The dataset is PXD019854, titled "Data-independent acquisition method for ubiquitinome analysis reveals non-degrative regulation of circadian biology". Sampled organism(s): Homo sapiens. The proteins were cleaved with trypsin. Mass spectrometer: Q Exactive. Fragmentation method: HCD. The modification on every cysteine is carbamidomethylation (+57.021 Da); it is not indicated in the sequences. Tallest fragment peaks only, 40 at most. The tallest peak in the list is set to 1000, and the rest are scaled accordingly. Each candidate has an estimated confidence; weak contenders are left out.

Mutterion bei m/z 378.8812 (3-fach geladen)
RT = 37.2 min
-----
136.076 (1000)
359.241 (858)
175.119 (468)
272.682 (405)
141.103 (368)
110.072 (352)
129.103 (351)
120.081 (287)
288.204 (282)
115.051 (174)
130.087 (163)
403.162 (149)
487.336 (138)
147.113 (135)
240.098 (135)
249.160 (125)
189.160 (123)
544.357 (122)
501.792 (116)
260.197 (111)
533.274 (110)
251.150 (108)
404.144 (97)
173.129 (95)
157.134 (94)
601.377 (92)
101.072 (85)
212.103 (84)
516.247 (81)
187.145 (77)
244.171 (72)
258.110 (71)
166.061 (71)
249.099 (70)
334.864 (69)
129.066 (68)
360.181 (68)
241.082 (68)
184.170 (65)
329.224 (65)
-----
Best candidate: QEYLK(gg)ALR (prob. 99%)
Formula: C50H83N15O15
Precursor error: +2.2 ppm
Cleavages seen: 5 of 7
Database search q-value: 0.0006
Species: Homo sapiens
Order not fixed by the main ion series: Q1-E2, Y3-L4
Peaks accounted for: 136.076 Y immonium; 359.241 y3; 175.119 y1; 288.204 y2; 403.162 b3-H2O; 240.098 b2-H2O; 404.144 b3-NH3; 601.377 y4; 101.072 a1; 516.247 b4-H2O; 258.110 b2; 241.082 b2-NH3